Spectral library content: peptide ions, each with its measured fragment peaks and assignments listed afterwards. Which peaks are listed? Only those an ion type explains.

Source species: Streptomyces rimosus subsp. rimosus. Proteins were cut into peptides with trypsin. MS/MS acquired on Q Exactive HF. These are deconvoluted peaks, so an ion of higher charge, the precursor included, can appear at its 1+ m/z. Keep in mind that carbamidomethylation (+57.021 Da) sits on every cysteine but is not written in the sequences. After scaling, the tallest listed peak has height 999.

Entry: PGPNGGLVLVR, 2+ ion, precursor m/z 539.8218
86.0972 145 imm. L/I
87.0561 128 imm. N
127.0870 373 a2
155.0819 479 b2
158.0928 24 y1-NH3
175.1194 335 y1
184.1085 86 internal-PN-CO
212.1034 240 internal-PN
213.1602 26 internal-LV
257.1611 40 y2-NH3
269.1252 99 internal-GPN
274.1880 114 y2
326.1464 55 internal-GPNG
338.1820 28 a4
349.1514 80 b4-NH3
366.1792 57 b4
370.2456 34 y3-NH3
387.2723 248 y3
406.1719 43 b5-NH3
439.2292 23 internal-PNGGL
463.1946 48 b6-NH3
486.3411 359 y4
530.8183 30 precursor-H2O^2+
565.3113 24 a7
593.3064 38 b7
599.4257 151 y5
656.4467 340 y6
692.3745 41 b8
713.4680 951 y7
805.4617 40 b9
810.4847 154 y8-NH3
827.5114 828 y8
907.5407 237 y9-NH3
924.5646 999 y9
964.5612 291 y10-NH3
981.5859 969 y10
1078.6436 542 precursor
Confidence: near certain

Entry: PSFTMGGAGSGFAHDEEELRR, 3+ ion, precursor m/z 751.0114
157.0980 139 a2
167.0821 101 b2-H2O
175.1197 268 y1
185.0928 166 b2
314.1518 143 b3-H2O
332.1614 42 b3
415.2002 99 b4-H2O
433.2099 72 b4
831.4304 108 y6
1445.6807 30 y12
1573.7336 83 y14
1630.7642 224 y15
1669.7666 117 y16-H2O
1687.7844 999 y16
1801.8046 56 y17-NH3
1818.8254 667 y17
1901.8650 88 y18-H2O
1919.8741 607 y18
2049.9287 41 y19-NH3
2066.9414 426 y19
2135.9675 112 y20-H2O
2153.9741 444 y20
Confidence: near certain

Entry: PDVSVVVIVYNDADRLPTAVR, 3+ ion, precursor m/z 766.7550
159.1115 47 internal-VS-CO
169.0973 102 internal-VS-H2O
171.1111 45 internal-AV
175.1195 248 y1
185.0923 119 a2
187.1079 71 internal-VS
213.0876 472 b2
312.1555 263 b3
381.1767 193 b4-H2O
399.1887 91 b4
406.7611 64 y7^2+
480.2473 93 b5-H2O
498.2541 75 b5
597.3199 53 b6
998.5735 107 y9
1390.7157 140 y12
1489.7834 232 y13
1602.8597 415 y14
1701.9353 661 y15
1800.9988 999 y16
1900.0702 270 y17
1987.1010 765 y18
2086.1665 372 y19
2201.1938 309 y20
Confidence: near certain